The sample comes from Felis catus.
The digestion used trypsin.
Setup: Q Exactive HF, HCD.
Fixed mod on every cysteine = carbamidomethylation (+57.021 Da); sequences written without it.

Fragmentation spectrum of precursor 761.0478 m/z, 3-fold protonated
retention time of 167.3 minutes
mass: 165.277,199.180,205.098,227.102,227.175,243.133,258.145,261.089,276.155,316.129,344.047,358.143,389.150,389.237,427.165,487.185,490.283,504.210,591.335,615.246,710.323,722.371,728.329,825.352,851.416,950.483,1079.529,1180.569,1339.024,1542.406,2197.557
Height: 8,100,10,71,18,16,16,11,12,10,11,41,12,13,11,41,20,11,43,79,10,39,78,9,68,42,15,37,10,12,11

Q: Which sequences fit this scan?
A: LIPEMEQIFTEVEMTTLEK
Estimated probability: 0.99

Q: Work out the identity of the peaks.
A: a2 = 199.180 | int PEMEQ = 615.246 | int PEMEQI = 728.329 | int PE = 227.102 | y7 = 851.416 | y5 = 591.335 | y8 = 950.483 | int PEM = 358.143 | int PEME = 487.185 | y6 = 722.371 | y10 = 1180.569 | y4 = 490.283 | b2 = 227.175 | int LE = 243.133 | y2-H2O = 258.145 | y9 = 1079.529 | y3 = 389.237 | y2 = 276.155 | int MEQ = 389.150 | int EM = 261.089

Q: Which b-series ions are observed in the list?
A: b2.

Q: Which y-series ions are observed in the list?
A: y2, y3, y4, y5, y6, y7, y8, y9 and y10.

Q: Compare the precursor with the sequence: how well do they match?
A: The mass error is -2.3 ppm, as the calculated m/z is 761.0496.

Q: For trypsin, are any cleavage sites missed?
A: No.